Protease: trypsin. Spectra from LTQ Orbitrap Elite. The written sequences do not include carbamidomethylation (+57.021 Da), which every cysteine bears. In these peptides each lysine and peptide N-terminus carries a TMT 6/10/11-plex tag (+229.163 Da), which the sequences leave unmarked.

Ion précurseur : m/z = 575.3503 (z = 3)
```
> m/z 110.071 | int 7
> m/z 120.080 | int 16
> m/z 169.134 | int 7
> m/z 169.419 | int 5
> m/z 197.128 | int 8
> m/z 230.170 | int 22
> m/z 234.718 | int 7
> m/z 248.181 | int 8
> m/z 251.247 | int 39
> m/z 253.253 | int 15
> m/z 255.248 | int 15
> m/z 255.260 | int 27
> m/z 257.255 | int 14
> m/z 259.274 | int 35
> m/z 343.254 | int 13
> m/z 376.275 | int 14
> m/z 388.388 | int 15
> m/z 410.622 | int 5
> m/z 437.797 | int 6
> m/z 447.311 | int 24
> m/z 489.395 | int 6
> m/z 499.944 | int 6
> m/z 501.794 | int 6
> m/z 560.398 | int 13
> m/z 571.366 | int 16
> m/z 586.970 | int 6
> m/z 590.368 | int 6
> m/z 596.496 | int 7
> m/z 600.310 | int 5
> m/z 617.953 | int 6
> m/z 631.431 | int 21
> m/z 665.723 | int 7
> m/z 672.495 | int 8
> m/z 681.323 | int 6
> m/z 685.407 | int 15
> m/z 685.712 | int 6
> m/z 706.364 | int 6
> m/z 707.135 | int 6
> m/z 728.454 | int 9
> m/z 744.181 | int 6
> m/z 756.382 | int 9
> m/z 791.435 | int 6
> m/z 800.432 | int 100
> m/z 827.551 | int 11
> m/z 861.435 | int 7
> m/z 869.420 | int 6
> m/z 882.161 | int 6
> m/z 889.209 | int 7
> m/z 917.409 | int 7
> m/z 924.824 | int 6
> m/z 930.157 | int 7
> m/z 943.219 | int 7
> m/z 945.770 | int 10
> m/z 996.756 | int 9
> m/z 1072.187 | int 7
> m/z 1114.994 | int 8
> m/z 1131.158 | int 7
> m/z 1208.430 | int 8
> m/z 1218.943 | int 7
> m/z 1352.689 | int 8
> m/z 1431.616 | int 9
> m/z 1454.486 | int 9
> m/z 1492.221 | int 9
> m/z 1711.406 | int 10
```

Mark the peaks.
y1 +K at 376.28, y2 +A at 447.31, y3 +L at 560.40, y4 +A at 631.43, y6 +PV at 827.55, b1 +L at 343.25, b3 +LD at 571.37, b4 +N at 685.41, b5 +D at 800.43, whole tag at 230.17

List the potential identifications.
LLDNDPPVALAK
Est. probability: 99%
Close rivals: n/a

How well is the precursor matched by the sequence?
Using the theoretical m/z of 575.3501, one obtains an error of +0.3 ppm.

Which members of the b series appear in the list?
b1, b3, b4 and b5.

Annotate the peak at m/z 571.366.
The annotation at m/z 571.366 is b3, which stands for the first 3 residues (LLD), charge 1+.

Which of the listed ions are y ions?
y1, y2, y3, y4 and y6.